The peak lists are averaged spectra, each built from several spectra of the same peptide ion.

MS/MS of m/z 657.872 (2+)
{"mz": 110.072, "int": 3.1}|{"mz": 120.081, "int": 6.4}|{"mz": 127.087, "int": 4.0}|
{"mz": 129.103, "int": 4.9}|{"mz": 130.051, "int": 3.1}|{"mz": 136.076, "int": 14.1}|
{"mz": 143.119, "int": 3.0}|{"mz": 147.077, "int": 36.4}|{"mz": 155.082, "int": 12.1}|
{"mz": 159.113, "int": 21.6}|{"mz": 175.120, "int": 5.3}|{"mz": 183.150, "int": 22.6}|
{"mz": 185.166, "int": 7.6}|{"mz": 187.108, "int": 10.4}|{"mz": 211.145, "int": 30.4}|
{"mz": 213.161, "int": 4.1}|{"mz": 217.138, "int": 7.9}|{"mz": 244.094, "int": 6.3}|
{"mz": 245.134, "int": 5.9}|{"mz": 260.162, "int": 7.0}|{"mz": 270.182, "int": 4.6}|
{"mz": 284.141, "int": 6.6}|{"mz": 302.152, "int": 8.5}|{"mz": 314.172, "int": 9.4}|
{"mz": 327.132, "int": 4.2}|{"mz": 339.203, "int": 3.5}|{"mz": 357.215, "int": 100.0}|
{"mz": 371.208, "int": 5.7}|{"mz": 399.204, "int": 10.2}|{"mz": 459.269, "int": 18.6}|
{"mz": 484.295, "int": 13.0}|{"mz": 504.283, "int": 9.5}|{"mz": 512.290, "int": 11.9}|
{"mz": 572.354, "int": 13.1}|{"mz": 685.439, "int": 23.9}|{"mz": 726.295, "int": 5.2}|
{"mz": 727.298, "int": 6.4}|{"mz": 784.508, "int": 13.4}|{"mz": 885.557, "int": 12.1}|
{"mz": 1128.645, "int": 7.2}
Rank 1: SVDQTVLLGQVR
Assignment confidence: 0.99
Alternative assignments: none
Modified residues: none
Chemical formula: C56H99N17O19
Theoretical neutral mass: 1313.7303 Da
Explained intensity: 25%
What each peak is: 175.120: y1 +R; 459.269: y4 +GQV; 572.354: y5 +L; 685.439: y6 +L; 784.508: y7 +V; 885.557: y8 +T; 1128.645: y10 +DQ; 187.108: b2 +SV; 159.113: a2

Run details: This one is from Escherichia coli. Ions fragmented via HCD.